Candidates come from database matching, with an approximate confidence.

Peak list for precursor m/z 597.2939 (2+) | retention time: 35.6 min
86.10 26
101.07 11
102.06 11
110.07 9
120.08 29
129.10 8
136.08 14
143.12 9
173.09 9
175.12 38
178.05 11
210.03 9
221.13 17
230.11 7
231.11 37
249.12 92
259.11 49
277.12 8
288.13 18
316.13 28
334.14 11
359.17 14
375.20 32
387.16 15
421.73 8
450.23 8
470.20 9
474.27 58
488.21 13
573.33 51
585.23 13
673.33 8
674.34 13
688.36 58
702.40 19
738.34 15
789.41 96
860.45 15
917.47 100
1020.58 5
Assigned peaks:
| m/z | ion |
|---|---|
| 175.12 | y1 +R |
| 375.20 | y3 +AE |
| 474.27 | y4 +V |
| 573.33 | y5 +V |
| 688.36 | y6 +D |
| 789.41 | y7 +T |
| 860.45 | y8 +A |
| 917.47 | y9 +G |
| 277.12 | b2 +EF |
| 334.14 | b3 +G |
| 421.73 | y8-H2O++ |
| 450.23 | y9-H2O++ |
| 259.11 | b2-H2O |
| 316.13 | b3-H2O |
| 387.16 | b4-H2O |
| 488.21 | b5-H2O |
| 102.06 | a1 |
| 249.12 | a2 |
| 173.09 | int(AT) |
| 230.11 | int(GAT) |
| 120.08 | immonium F |
Assignment: EFGATDVVAER (99%)
Molecular formula: C51H80N14O19
Cleavages seen: 8 of 10
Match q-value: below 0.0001
Precursor neutral mass: 1192.573 Da

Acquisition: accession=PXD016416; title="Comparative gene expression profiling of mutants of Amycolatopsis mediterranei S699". The sample originates from Amycolatopsis mediterranei S699. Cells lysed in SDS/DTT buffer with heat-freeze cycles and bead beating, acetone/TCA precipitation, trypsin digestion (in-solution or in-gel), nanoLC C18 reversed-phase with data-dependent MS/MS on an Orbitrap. The enzyme used for digestion was trypsin. MS used: Q Exactive.